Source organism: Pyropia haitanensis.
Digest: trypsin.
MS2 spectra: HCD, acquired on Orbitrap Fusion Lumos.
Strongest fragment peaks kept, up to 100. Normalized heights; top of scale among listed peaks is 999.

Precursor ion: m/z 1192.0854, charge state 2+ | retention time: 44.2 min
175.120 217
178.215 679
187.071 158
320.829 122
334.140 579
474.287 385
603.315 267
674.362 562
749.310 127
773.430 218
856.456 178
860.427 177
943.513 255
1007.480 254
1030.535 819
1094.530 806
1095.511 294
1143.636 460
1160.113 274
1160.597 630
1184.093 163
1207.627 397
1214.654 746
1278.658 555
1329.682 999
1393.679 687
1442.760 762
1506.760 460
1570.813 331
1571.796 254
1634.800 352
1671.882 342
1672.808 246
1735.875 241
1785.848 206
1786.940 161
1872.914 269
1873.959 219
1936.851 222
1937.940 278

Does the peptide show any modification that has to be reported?
Yes. Modification entry: oxidation on M15.

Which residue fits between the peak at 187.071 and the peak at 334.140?
Observed 147.069, residue mass 147.068, matched to phenylalanine (F).

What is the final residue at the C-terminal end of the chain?
It is arginine (R).

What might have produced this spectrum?
- GEFLSNTQLDALSSM[Oxidation]VAEGNKR, probability 0.99

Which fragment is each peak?
175.120  y1
187.071  b2
334.140  b3
474.287  y4
603.315  y5
674.362  y6
773.430  y7
1007.480  y9
1030.535  y10-CH4SO
1094.530  y10
1207.627  y11
1214.654  y12-CH4SO
1278.658  y12
1329.682  y13-CH4SO
1393.679  y13
1442.760  y14-CH4SO
1506.760  y14
1634.800  y15
1671.882  y16-CH4SO
1735.875  y16

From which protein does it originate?
C-phycocyanin beta chain (cpcB, Q1XDB0, Pyropia yezoensis), residues 16 to 37 (not unique: other genes encoding it, 2).